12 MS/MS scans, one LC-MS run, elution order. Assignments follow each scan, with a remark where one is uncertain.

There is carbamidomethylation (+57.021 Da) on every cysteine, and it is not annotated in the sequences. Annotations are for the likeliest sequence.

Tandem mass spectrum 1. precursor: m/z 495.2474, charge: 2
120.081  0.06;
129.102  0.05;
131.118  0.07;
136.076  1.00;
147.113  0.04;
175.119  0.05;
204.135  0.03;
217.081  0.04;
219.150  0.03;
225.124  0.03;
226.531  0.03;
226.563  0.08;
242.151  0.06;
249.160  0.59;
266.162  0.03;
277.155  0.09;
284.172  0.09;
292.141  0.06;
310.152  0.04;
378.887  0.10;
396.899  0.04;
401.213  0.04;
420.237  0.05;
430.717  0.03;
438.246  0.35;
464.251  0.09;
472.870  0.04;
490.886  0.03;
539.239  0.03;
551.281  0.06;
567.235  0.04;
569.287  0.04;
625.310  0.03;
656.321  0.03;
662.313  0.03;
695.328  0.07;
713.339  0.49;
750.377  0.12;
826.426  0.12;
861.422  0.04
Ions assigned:
147.113  y1
284.172  y2
438.246  y4
569.287  y5
656.321  y6
713.339  y7
826.426  y8
277.155  b2
129.102  y1-H2O
266.162  y2-H2O
420.237  y4-H2O
695.328  y7-H2O
249.160  a2
292.141  int. PGH
136.076  Imm-Y
Top candidate: YLGSMPGHK
Confidence: very high, 99%
Modified residues: none; Chemical formula: C44H68N12O12S; Intensity explained: 72%; Protein match: Uncharacterized protein (FOMPIDRAFT_1045684, S8FV45); Protein positions: 6-14

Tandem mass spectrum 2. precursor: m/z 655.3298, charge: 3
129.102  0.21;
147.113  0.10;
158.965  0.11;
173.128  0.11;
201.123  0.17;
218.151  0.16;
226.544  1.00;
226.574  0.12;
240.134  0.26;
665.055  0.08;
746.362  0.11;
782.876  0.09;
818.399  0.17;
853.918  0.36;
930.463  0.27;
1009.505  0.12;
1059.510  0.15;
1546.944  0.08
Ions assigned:
147.113  y1
218.151  y2
930.463  y8
1059.510  y9
782.876  y13++
818.399  y14++
853.918  y15++
129.102  y1-H2O
201.123  y2-NH3
240.134  b3-H2O
Top candidate: GTVAAETFKEPSQREDAK
Confidence: high, 90%
Modified residues: none; Chemical formula: C83H134N24O31; Intensity explained: 53%; Protein match: FAD-binding PCMH-type domain-containing protein (FOMPIDRAFT_90942, S8FYJ2); Protein positions: 94-111

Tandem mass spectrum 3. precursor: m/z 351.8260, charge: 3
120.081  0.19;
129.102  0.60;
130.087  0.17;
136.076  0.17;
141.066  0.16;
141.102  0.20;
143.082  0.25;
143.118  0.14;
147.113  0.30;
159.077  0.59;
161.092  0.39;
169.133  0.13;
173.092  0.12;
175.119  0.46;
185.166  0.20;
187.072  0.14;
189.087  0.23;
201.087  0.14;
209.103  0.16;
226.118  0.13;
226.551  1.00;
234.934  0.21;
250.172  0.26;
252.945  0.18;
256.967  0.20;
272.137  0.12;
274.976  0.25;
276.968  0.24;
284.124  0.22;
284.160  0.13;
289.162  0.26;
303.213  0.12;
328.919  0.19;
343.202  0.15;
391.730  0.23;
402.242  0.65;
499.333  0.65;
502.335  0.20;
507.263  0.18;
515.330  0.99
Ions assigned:
147.113  y1
187.072  b2
129.102  y1-H2O
130.087  y1-NH3
159.077  a2
120.081  Imm-F
136.076  Imm-Y
Top candidate: DASGEYHFK
Confidence: high, 90%
Modified residues: none; Chemical formula: C47H64N12O16; Intensity explained: 19%

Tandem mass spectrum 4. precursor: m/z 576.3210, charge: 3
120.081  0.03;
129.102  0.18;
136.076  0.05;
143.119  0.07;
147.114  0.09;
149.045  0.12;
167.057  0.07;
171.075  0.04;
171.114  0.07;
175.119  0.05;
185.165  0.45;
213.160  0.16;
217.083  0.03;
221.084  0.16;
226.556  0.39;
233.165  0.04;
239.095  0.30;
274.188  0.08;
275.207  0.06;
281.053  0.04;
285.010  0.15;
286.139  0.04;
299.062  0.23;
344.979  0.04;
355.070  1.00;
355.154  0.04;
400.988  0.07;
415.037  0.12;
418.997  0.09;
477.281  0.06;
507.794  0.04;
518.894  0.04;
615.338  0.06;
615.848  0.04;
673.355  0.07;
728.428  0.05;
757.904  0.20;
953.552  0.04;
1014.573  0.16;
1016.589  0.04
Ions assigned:
147.114  y1
275.207  y2
1014.573  y9
507.794  y9++
615.338  y11++
757.904  y14++
213.160  b2
129.102  y1-H2O
185.165  a2
286.139  int. AVD
Top candidate: VIAVDTNPGKEAWAKK
Confidence: high, 90%
Modified residues: none; Chemical formula: C78H127N21O23; Intensity explained: 29%; Protein match: S-(hydroxymethyl)glutathione dehydrogenase (FOMPIDRAFT_1022702, S8EE42); Protein positions: 220-235

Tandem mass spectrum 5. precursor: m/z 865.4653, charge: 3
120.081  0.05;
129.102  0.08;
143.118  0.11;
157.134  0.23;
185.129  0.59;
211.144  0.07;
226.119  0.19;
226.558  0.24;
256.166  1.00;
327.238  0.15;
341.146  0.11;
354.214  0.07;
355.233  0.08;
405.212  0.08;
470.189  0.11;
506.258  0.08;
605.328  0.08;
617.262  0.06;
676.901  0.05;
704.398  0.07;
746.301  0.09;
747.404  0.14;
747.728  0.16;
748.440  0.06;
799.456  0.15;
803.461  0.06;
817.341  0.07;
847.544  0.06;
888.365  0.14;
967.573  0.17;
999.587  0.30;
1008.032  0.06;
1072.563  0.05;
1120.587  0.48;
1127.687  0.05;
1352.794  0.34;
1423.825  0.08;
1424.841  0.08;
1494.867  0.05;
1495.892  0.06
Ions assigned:
405.212  y5
506.258  y6
605.328  y7
704.398  y8
803.461  y9
999.587  y11
1127.687  y12
1352.794  y14
676.901  y14++
1423.825  y15
1494.867  y16
1008.032  y20++
1120.587  y22++
185.129  b2
256.166  b3
355.233  b4
129.102  y1-H2O
157.134  a2
327.238  a4
226.119  int. PQ
341.146  int. PQD
354.214  int. PQK
470.189  int. PQDE
617.262  int. PQDEF
746.301  int. PQDEFE
120.081  Imm-F
Top candidate: ALAVPQDEFEAAPQKPVVVVTGGSGK
Confidence: very high, 99%
Modified residues: none; Chemical formula: C116H188N30O37; Intensity explained: 75%; Protein match: NAD-binding protein (FOMPIDRAFT_50484, S8F9A1); Protein positions: 12-37

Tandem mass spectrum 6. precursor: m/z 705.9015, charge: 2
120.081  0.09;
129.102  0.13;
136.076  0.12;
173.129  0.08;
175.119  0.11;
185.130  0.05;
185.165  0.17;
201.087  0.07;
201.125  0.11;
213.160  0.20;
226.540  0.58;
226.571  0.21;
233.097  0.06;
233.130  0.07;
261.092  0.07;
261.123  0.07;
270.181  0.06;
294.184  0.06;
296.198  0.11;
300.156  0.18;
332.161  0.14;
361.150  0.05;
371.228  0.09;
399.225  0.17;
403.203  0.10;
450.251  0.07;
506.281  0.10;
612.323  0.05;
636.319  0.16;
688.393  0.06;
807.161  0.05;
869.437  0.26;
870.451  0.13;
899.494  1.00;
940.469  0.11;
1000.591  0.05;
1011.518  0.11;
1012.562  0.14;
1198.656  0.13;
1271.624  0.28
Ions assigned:
175.119  y1
899.494  y8
450.251  y8++
213.160  b2
270.181  b3
399.225  b4
185.165  a2
371.228  a4
300.156  int. LGE
Top candidate: VLGEIPIVASEQR
Confidence: high, 90%
Modified residues: none; Chemical formula: C62H107N17O20; Intensity explained: 35%; Protein match: Coatomer subunit beta (FOMPIDRAFT_1159068, S8FZ77); Protein positions: 479-491
Probable second peptide in the scan: LSLAEMVVPYAAPEHPHPR, 3+, precursor 705.37. Ions: b2 201.125, y4 506.281, y7 869.437, y8 940.469, y9 1011.518, y11 1271.624

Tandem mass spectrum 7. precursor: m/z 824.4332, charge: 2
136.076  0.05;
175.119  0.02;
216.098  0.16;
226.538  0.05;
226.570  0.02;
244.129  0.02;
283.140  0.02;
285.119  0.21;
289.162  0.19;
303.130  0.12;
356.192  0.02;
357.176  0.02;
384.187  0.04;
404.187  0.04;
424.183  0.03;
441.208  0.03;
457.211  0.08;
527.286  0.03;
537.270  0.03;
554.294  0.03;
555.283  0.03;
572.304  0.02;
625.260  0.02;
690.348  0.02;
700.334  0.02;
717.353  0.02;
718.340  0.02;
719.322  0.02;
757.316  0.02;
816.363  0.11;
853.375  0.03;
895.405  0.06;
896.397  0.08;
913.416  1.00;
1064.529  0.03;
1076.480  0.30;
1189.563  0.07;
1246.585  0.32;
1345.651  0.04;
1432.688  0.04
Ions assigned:
175.119  y1
1064.529  y10
554.294  y5-NH3
717.353  y6-NH3
136.076  Imm-Y
Top candidate: IIEDLGSVSYPEGIR
Confidence: low, 60%
Other candidates: another sequence or form (low, 40%)
Probable second peptide in the scan: TNSVGLYPPWEDGGR, 2+, precursor 824.39. Ions: b2 216.098, y3 289.162, b3 303.130, y4 404.187, b6 572.304, y7 816.363, y8 913.416, y9 1076.480, y10 1189.563, y11 1246.585, y12 1345.651, y13 1432.688

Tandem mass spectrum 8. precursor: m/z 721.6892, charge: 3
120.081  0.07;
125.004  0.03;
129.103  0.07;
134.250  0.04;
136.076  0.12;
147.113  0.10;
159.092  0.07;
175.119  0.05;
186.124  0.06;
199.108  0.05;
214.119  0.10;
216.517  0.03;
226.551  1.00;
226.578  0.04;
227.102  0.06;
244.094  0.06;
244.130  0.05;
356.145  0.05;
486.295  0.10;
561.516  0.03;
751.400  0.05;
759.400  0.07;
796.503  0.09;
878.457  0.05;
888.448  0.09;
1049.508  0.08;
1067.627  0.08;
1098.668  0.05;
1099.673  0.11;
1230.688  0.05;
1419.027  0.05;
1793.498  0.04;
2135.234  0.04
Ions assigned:
147.113  y1
486.295  y4
759.400  y7
888.448  y8
244.094  b2
878.457  b7
1049.508  b9
129.103  y1-H2O
356.145  int. PEE
159.092  Imm-W
Top candidate: DQIVHWVGNPEEMAAPLEK
Confidence: high, 90%
Modified residues: none; Chemical formula: C96H147N25O30S; Intensity explained: 24%

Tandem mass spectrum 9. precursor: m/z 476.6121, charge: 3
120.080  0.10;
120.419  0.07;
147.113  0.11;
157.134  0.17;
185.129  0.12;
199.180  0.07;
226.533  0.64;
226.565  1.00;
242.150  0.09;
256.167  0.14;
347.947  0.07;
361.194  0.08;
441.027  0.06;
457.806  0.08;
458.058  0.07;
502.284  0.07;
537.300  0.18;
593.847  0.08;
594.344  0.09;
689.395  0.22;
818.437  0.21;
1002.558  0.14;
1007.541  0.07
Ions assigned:
147.113  y1
689.395  y6
818.437  y7
1002.558  y9
537.300  y10++
593.847  y11++
242.150  b3
256.167  int. LAA
594.344  y11++ isotope
Top candidate: AGILAALESLRGEK
Confidence: high, 90%
Modified residues: none; Chemical formula: C62H110N18O20; Intensity explained: 32%

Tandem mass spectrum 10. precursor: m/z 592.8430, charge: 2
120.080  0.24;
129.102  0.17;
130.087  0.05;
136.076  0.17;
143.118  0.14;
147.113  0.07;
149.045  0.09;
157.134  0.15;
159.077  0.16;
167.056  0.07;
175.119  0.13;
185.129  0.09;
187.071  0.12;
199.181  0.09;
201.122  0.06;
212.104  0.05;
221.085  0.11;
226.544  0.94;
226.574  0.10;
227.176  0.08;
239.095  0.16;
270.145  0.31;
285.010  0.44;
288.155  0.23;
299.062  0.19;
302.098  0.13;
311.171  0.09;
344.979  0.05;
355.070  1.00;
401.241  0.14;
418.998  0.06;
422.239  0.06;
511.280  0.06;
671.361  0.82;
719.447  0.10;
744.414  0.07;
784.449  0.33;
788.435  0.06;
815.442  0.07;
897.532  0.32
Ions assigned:
175.119  y1
671.361  y5
784.449  y6
897.532  y7
288.155  b3
401.241  b4
270.145  b3-H2O
311.171  int. PNV
Top candidate: SSIIIPNVWR
Confidence: high, 90%
Modified residues: none; Chemical formula: C55H89N15O14; Intensity explained: 30%; Protein match: Cytochrome P450 (FOMPIDRAFT_1134729, S8F5U1); Protein positions: 405-414

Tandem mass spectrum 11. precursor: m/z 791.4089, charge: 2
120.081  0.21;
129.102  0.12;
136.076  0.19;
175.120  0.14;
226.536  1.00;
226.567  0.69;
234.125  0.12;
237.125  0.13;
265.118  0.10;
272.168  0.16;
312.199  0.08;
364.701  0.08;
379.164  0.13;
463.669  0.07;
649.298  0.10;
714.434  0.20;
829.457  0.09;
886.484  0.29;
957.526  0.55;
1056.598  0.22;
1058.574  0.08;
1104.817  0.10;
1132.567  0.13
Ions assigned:
175.120  y1
272.168  y2
714.434  y6
829.457  y7
886.484  y8
957.526  y9
1056.598  y10
265.118  b2
379.164  b3
237.125  a2
120.081  Imm-F
136.076  Imm-Y
Top candidate: TYNFVAGDVMIVPR
Confidence: very high, 99%
Modified residues: none; Chemical formula: C72H112N18O20S; Intensity explained: 48%

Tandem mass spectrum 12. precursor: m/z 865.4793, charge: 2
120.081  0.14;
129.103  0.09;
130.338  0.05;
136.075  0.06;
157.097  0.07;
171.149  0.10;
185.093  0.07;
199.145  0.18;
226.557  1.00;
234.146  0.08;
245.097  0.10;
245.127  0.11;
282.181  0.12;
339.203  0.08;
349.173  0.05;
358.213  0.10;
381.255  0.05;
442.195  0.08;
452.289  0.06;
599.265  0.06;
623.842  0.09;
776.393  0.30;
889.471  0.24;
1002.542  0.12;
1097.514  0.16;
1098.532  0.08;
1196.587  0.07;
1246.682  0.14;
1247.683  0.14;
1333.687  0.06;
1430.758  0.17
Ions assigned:
776.393  y7
889.471  y8
1002.542  y9
1246.682  y11
623.842  y11++
1333.687  y12
1430.758  y13
282.181  b3-H2O
358.213  int. PFI
120.081  Imm-F
1247.683  y11 isotope
Top candidate: VSLPSPFILGSTINER
Confidence: high, 90%
Modified residues: none; Chemical formula: C78H128N20O24; Intensity explained: 38%; Protein match: Peptide N-acetyl-beta-D-glucosaminyl asparaginase amidase A N-terminal domain-containing protein (FOMPIDRAFT_1126369, S8FA66); Protein positions: 477-492

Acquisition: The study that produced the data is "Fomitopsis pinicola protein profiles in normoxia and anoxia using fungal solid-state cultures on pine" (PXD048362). Material from Fomitopsis pinicola was analysed. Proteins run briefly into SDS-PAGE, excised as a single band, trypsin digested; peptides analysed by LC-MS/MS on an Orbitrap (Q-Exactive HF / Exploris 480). Protease used: trypsin. Recorded on Orbitrap Exploris 480.